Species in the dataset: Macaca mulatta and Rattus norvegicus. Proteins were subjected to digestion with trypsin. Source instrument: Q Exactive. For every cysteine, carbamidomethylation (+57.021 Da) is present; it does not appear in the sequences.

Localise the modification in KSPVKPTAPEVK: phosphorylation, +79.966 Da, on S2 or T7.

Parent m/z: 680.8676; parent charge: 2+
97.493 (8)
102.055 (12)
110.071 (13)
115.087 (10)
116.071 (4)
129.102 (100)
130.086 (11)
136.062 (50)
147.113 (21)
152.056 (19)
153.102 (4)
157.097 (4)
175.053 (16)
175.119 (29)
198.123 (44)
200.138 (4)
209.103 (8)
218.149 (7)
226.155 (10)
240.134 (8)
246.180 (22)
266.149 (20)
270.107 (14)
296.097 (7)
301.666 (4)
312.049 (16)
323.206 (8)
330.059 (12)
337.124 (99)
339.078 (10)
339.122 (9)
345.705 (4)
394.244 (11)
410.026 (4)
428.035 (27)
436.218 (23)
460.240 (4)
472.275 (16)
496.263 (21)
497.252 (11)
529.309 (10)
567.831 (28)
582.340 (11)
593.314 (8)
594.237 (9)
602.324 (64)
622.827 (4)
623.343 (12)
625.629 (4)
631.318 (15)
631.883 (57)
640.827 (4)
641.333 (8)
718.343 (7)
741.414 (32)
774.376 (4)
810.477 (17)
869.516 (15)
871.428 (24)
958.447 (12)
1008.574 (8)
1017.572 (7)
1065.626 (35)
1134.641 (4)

Assigned site S2: KS[Phospho]PVKPTAPEVK. The assignment to S2 agrees with y7 at 741.414, y8 at 869.516 and y10 at 1065.626, while the assignment to T7 does not.

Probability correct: 99%
Assigned peaks: 147.11 y1 +K, 246.18 y2 +V, 472.28 y4 +PE, 741.41 y7 +PTA, 869.52 y8 +K, 1065.63 y10 +PV, 296.10 b2 +KS[Phospho], 129.10 y1-H2O, 130.09 y1-NH3, 1134.64 y11-H3PO4, 567.83 y11-H3PO4^2, 198.12 b2-H3PO4, 394.24 b4-H3PO4, 871.43 b8-H2O, 436.22 b8-H2O^2, 1017.57 b10-H3PO4, 631.88 precursor-H3PO4^2, 102.06 E immonium